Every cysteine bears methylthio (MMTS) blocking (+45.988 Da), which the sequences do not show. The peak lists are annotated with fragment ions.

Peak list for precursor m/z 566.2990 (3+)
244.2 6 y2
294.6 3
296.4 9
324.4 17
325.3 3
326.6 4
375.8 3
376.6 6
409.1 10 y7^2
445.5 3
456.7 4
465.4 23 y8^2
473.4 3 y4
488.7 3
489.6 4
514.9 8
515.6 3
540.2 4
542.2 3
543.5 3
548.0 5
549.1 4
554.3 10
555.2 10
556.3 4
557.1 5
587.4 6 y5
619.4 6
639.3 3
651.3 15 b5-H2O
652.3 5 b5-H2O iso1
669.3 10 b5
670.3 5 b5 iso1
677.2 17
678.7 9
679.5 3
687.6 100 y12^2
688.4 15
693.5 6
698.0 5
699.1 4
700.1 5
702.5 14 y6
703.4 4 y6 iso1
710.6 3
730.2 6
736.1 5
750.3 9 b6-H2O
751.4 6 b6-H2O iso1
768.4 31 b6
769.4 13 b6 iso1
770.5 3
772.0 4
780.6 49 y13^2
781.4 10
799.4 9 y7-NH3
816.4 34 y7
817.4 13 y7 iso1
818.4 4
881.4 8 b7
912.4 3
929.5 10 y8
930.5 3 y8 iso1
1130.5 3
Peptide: HWPFTVINDNTKPK (firm, 99%)
Molecular formula: C79H117N21O21
Theoretical neutral mass: 1695.8733 Da
Error: +1.1 ppm
Backbone bonds with an ion: 9 of 13
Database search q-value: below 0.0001
Source protein: Heat shock 70 kDa protein cognate 4 (hsp70, Q45XA6)
Protein positions: 89-102
Precursor neutral mass: 1695.875 Da

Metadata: Sample source (organism): Bemisia tabaci. Recorded for this sample: material: whole adult insects; medium: cotton seedlings. The enzyme used for digestion was trypsin. For these measurements the instrument was LTQ Orbitrap Velos. Fragments were measured at unit resolution, so match them within 0.5 m/z.